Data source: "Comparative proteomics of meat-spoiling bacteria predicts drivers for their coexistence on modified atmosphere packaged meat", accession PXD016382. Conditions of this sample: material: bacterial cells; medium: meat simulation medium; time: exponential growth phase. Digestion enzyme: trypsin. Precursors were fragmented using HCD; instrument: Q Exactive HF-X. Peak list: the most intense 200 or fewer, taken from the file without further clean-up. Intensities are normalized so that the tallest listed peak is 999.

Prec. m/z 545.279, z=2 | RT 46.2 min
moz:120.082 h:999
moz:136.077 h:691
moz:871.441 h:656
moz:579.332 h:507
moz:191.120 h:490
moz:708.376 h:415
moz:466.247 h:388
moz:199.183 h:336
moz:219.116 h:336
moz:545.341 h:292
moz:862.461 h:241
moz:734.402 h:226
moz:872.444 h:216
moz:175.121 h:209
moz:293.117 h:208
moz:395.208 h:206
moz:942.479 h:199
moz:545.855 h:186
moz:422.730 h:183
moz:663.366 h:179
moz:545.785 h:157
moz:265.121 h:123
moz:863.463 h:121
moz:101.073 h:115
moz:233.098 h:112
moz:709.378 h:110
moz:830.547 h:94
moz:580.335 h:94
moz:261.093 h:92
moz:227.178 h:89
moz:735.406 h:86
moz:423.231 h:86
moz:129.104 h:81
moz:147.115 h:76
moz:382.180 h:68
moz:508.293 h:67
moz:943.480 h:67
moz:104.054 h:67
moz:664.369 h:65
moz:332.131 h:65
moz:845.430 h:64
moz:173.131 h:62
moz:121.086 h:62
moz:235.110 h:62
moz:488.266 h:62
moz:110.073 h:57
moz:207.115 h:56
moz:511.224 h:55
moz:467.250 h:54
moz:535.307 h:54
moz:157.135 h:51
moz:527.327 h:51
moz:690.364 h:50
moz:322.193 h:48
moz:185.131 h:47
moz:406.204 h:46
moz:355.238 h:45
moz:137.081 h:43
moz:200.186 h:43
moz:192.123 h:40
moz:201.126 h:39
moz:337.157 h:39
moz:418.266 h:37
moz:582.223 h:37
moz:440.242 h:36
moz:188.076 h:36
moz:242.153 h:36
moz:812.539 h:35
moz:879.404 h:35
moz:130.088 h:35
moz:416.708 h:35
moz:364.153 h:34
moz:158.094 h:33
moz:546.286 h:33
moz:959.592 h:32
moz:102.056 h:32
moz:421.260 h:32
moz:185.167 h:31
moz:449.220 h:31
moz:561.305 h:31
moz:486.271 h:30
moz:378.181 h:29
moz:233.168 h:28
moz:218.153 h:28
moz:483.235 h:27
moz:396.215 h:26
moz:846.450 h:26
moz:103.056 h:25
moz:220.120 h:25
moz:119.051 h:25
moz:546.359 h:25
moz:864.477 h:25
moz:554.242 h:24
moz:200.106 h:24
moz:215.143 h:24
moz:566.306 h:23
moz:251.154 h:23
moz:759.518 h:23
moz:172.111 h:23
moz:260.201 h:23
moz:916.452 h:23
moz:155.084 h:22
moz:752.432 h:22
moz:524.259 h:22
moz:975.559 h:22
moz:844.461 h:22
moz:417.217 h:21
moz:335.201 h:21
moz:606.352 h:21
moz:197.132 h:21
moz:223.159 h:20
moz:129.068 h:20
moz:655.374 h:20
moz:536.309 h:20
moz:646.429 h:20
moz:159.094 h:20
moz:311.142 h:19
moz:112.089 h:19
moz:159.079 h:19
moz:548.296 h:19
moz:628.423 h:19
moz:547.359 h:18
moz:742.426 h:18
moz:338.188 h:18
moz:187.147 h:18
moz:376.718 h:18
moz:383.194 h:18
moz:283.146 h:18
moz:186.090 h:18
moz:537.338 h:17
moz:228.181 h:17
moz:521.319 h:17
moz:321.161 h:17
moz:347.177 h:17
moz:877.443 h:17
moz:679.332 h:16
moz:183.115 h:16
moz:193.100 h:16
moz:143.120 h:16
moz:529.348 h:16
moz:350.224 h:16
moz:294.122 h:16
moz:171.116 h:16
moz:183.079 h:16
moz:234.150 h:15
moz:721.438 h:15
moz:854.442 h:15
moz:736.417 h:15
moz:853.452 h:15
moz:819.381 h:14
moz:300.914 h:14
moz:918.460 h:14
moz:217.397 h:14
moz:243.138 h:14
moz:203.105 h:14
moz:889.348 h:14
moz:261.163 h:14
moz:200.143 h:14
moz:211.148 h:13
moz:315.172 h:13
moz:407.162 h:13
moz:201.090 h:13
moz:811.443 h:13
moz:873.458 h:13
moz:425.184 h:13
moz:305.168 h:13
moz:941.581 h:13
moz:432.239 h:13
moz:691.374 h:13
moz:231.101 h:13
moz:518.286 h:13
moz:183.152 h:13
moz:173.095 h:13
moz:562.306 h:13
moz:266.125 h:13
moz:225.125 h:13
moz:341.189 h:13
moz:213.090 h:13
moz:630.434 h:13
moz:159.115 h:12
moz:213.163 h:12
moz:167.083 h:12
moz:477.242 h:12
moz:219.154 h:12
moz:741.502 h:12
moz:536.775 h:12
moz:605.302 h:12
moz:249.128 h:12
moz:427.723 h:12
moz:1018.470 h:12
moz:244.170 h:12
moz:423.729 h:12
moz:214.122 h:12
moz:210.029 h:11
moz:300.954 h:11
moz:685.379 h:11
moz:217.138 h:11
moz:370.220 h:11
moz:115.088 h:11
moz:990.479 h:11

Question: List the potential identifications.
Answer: FAYEIAGYR - firm, 99%

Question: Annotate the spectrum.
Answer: 175.121 (y1+), 338.188 (y2+), 395.208 (y3+), 466.247 (y4+), 579.332 (y5+), 708.376 (y6+), 871.441 (y7+), 942.479 (y8+), 219.116 (b2+), 382.180 (b3+), 511.224 (b4+), 158.094 (y1-NH3+), 321.161 (y2-NH3+), 378.181 (y3-NH3+), 449.220 (y4-NH3+), 690.364 (y6-H2O+), 191.120 (a2+), 101.073 (int(AG-CO)), 129.068 (int(AG)), 157.135 (int(IA-CO)), 185.131 (int(IA)), 207.115 (int(AY-CO)), 215.143 (int(EI-CO)), 225.125 (int(EI-H2O)), 235.110 (int(AY)), 242.153 (int(IAG)), 243.138 (int(EI)), 265.121 (int(YE-CO)), 293.117 (int(YE)), 364.153 (int(AYE)), 406.204 (int(YEI)), 477.242 (int(AYEI)), 102.056 (imm E), 112.089 (imm R-NH3), 120.082 (imm F), 136.077 (imm Y), 121.086 (imm F isotope), 137.081 (imm Y isotope), 192.123 (a2+ isotope), 220.120 (b2+ isotope), 266.125 (int(YE-CO) isotope), 294.122 (int(YE) isotope), 396.215 (y3+ isotope), 467.250 (y4+ isotope), 580.335 (y5+ isotope), 691.374 (y6-H2O+ isotope), 709.378 (y6+ isotope), 872.444 (y7+ isotope), 943.480 (y8+ isotope)

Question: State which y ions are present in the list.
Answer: y1, y2, y3, y4, y5, y6, y7 and y8.

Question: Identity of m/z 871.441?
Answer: What appears at m/z 871.441 is y7+, namely the last 7 residues (YEIAGYR), charge 1+.

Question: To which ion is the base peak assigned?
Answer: The peak at m/z 120.082 is imm F: the immonium ion of phenylalanine.